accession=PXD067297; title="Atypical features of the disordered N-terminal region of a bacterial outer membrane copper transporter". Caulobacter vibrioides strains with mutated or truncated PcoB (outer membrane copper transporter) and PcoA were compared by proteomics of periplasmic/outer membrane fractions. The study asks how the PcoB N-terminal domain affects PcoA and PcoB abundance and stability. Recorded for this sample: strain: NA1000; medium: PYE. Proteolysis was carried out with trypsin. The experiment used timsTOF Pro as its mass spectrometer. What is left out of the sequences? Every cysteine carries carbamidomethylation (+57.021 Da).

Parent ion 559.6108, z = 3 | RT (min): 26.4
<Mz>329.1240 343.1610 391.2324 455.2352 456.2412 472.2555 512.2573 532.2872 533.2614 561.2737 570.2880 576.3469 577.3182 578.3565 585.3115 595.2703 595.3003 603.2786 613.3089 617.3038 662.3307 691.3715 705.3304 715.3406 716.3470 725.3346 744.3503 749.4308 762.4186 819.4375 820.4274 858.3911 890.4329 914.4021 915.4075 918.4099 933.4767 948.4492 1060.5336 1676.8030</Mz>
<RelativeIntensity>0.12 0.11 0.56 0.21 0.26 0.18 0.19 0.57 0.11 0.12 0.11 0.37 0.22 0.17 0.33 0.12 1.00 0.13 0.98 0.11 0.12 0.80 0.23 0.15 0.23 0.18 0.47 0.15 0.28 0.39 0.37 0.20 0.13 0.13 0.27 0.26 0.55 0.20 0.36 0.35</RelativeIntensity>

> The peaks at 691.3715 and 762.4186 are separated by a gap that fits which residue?
Subtraction gives 71.0471, which matches the residue mass of alanine (A) (71.0371).

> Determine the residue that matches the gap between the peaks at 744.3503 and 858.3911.
A gap of 114.0408 fits asparagine (N), residue mass 114.0429.

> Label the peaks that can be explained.
y(3) +PFK	391.2324
y(5) +GK	576.3469
y(6) +D	691.3715
y(7) +A	762.4186
y(8) +G	819.4375
y(9) +N	933.4767
b(4)	455.2352
b(5) +G	512.2573
b(6) +T	613.3089
b(7) +M	744.3503
b(8) +N	858.3911
b(9) +G	915.4075
y(12)-17^2	603.2786
y(14)-17^2	705.3304
b(6)-18	595.3003
a(6)	585.3115

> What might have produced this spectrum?
HIGFGTMNGADGKPFK
Match confidence: secure, 99%

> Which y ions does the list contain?
y3, y5, y6, y7, y8 and y9.

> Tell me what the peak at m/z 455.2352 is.
Identity of m/z 455.2352: b(4) - the first 4 residues (HIGF), charge 1+.